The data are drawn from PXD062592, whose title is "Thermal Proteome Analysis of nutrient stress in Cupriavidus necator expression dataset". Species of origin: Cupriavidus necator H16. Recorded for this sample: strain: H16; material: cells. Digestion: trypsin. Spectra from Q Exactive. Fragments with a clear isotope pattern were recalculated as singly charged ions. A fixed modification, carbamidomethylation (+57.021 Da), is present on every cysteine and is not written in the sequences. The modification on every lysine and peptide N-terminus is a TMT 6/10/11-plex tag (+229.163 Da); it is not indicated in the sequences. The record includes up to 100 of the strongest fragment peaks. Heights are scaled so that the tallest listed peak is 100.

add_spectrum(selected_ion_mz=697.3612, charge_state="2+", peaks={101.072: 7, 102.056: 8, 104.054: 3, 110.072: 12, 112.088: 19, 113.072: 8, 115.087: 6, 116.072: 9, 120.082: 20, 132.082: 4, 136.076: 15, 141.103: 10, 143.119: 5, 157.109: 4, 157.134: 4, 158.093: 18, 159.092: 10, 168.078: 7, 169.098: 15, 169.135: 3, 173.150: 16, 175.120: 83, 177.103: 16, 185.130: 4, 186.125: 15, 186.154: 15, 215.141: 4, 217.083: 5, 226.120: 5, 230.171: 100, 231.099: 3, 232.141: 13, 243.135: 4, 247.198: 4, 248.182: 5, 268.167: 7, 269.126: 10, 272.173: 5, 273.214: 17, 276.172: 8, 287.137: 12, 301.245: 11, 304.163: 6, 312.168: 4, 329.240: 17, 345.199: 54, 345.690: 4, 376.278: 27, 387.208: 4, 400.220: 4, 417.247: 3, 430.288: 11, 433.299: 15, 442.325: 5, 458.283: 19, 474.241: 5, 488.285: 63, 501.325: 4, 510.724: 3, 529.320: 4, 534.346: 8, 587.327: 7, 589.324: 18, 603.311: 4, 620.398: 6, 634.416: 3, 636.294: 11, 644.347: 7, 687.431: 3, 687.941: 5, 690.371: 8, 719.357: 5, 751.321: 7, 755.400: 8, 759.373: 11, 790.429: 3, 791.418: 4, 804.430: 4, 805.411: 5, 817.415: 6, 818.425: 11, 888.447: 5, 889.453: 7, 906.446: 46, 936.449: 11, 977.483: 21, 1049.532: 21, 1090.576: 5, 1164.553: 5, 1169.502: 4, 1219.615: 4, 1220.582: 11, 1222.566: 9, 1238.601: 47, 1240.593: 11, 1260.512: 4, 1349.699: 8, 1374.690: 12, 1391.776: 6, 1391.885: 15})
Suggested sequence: DIMTTDALER
Confidence in the match: 0.99
Calculated monoisotopic mass: 1392.7122 Da | Error: -3.1 ppm | Bonds covered: 9 of 9 | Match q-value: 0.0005
Interpreted peaks: 175.120 y1 | 304.163 y2 | 417.247 y3 | 488.285 y4 | 603.311 y5 | 805.411 y7 | 936.449 y8 | 1049.532 y9 | 345.199 b1 | 458.283 b2 | 589.324 b3 | 690.371 b4 | 791.418 b5 | 906.446 b6 | 977.483 b7 | 1090.576 b8 | 1219.615 b9 | 157.109 y1-H2O | 158.093 y1-NH3 | 287.137 y2-NH3 | 400.220 y3-NH3 | 888.447 b6-H2O | 430.288 a2 | 102.056 E immonium | 104.054 M immonium | 112.088 R-NH3 immonium | 230.171 tag ion